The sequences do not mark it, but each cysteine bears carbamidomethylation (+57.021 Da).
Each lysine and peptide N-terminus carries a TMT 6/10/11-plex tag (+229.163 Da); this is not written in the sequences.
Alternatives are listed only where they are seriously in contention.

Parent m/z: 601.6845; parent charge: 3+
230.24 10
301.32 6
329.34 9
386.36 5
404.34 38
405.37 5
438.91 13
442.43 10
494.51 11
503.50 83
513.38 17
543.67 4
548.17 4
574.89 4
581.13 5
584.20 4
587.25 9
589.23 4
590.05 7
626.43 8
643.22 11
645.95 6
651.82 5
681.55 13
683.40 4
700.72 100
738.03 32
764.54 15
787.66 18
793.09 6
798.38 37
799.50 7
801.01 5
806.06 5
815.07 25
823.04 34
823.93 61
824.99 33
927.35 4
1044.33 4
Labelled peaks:
a1 301.32
b1 329.34
y3-H2O 386.36
y3 404.34
y3 13C 405.37
y5++ 438.91
b2 442.43
y6-H2O++ 494.51
y6++ 503.50
b3 513.38
y8++ 589.23
b4 626.43
b8++ 643.22
y9++ 645.95
y10++ 681.55
b5 683.40
b9++ 700.72
y11++ 738.03
b10++ 764.54
b6 798.38
b6 13C 799.50
b11-H2O++ 806.06
b11++ 815.07
Putative peptide: VLAIGDEKDQTR
Estimated probability: 0.99
Modified residues: only the fixed ones
Precursor mass error: +0.7 ppm
Bonds covered: 11 of 11
Species: Homo sapiens
Precursor neutral mass: 1802.032 Da
Residues whose order the peaks leave open: none

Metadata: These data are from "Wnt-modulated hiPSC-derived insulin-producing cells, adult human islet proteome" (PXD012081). In terms of species, the sample is from Homo sapiens. Experimental condition: run type: fraction series; material: hiPSC-derived pancreatic endocrine cells and adult pancreatic islets (mixed in TMT pool); extract: basic pH reversed-phase peptide fraction. Enzymatic digestion was performed using trypsin. Mass spectrometer: Orbitrap Fusion. Fragmentation method: CID. Fragment masses are of low resolution, good to about 0.5 m/z.